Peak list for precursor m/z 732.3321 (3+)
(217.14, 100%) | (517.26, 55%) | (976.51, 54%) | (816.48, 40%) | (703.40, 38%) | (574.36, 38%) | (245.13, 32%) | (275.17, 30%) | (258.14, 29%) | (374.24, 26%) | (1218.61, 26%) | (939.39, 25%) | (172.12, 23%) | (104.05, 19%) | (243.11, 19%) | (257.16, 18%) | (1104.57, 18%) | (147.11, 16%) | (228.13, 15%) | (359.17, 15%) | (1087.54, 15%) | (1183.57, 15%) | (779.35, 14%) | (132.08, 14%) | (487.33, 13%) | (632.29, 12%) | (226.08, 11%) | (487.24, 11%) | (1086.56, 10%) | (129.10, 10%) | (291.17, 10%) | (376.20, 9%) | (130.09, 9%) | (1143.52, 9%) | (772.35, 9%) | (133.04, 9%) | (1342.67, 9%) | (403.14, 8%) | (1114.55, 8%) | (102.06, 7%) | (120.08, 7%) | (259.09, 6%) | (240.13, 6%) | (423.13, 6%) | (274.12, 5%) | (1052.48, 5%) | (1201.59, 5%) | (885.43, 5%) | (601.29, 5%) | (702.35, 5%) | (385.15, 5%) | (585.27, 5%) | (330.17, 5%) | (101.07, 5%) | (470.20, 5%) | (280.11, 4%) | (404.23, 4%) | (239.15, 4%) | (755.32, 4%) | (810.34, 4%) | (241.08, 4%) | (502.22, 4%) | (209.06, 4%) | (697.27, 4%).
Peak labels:
* 147.11 = y1
* 291.17 = y3
* 517.26 = y5
* 632.29 = y6
* 779.35 = y7
* 939.39 = y8
* 470.20 = y8²⁺
* 1052.48 = y9
* 502.22 = b4
* 601.29 = b5
* 772.35 = b7
* 885.43 = b8
* 1143.52 = b10
* 129.10 = y1-H2O
* 130.09 = y1-NH3
* 755.32 = b7-NH3
* 102.06 = imm(E)
* 120.08 = imm(F)
* 133.04 = imm(C(cam))
Proposed peptides:
1) DKEEVNGIEEIC(cam)FDPEGSK | 99%
Modifications: carbamidomethylation on C12
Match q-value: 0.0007

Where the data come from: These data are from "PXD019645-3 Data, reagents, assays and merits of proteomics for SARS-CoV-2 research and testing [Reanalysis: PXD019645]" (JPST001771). The sample: material: cells. The protein sample was treated with trypsin for digestion. Instrument: Orbitrap Fusion Lumos.